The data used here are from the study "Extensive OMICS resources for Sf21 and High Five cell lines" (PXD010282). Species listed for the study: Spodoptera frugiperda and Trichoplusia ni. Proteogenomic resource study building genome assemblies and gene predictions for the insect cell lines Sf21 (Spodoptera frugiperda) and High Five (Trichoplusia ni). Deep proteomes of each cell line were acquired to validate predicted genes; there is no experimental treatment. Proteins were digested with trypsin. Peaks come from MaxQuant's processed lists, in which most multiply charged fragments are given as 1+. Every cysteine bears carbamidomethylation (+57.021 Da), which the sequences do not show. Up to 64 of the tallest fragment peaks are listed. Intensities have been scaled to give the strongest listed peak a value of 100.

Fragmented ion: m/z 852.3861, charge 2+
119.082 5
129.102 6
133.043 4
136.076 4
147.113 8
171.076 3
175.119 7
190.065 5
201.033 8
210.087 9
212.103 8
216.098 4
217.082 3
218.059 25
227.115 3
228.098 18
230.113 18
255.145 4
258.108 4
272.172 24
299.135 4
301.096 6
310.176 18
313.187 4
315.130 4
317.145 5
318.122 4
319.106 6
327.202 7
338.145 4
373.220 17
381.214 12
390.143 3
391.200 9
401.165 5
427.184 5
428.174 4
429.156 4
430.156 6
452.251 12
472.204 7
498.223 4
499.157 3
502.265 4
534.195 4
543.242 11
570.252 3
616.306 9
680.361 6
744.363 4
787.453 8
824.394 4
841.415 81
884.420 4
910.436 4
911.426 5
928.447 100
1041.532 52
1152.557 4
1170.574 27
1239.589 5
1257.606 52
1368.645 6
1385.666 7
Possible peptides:
1. GCTQSEISPQNETPR	99%
Modifications: only the fixed ones
Mass error: -0.2 ppm
Matched intensity: 72%
Cleavages seen: 13 of 14
Interpreted peaks:
119.082 5 ?
129.102 6 ?
133.043 4 imm. C(cam)
136.076 4 ?
147.113 8 ?
171.076 3 ?
175.119 7 y1
190.065 5 a2
201.033 8 ?
210.087 9 ?
212.103 8 int. TQ-H2O
216.098 4 int. QS
217.082 3 int. SE
218.059 25 b2
227.115 3 ?
228.098 18 ?
230.113 18 int. TQ
255.145 4 y2-NH3
258.108 4 ?
272.172 24 y2
299.135 4 int. TQS-H2O
301.096 6 b3-H2O
310.176 18 ?
313.187 4 ?
315.130 4 ?
317.145 5 int. TQS
318.122 4 ?
319.106 6 b3
327.202 7 ?
338.145 4 ?
373.220 17 y3
381.214 12 ?
390.143 3 int. CTQ
391.200 9 ?
401.165 5 ?
427.184 5 ?
428.174 4 ?
429.156 4 b4-H2O
430.156 6 ?
452.251 12 ?
472.204 7 ?
498.223 4 ?
499.157 3 ?
502.265 4 y4
534.195 4 b5
543.242 11 ?
570.252 3 int. PQNET
616.306 9 y5
680.361 6 ?
744.363 4 y6
787.453 8 ?
824.394 4 y7-NH3
841.415 81 y7
884.420 4 ?
910.436 4 y8-H2O
911.426 5 y8-NH3
928.447 100 y8
1041.532 52 y9
1152.557 4 y10-H2O
1170.574 27 y10
1239.589 5 y11-H2O
1257.606 52 y11
1368.645 6 y12-NH3
1385.666 7 y12